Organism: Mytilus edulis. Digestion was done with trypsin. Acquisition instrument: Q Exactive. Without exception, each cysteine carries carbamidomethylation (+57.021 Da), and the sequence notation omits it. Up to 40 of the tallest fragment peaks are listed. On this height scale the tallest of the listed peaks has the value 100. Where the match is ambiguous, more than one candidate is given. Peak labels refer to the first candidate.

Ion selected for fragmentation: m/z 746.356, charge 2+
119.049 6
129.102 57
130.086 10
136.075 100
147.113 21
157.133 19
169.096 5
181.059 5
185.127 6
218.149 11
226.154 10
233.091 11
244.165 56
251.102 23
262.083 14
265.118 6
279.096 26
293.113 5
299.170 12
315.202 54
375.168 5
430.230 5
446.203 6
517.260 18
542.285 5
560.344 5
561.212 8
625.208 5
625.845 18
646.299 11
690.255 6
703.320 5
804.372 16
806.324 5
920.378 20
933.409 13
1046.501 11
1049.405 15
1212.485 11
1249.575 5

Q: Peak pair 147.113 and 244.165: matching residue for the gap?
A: The difference is 97.052, which corresponds to proline (P), residue mass 97.053.

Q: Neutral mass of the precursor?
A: Multiplying (m/z − 1.00728) by 2 gives a neutral mass of 1490.697 Da.

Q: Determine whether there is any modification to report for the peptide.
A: Yes - oxidation on M4.

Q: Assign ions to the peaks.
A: y1 = 147.113, y2 = 244.165, y5 = 517.260, y6 = 646.299, y7 = 703.320, y8 = 804.372, y9 = 933.409, y10 = 1046.501, b2 = 185.127, b3 = 299.170, b4 = 446.203, y1-H2O = 129.102, y1-NH3 = 130.086, y2-H2O = 226.154, a2 = 157.133, int(INM(ox)) = 375.168

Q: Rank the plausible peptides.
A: AINM(ox)LETGETGDPK (0.99)
Probable co-eluting peptide: YDYENCESDPAK (2+, m/z 745.79): y2 = 218.149, b2 = 279.096, y3 = 315.202, y4 = 430.230, y8 = 920.378, y10 = 1212.485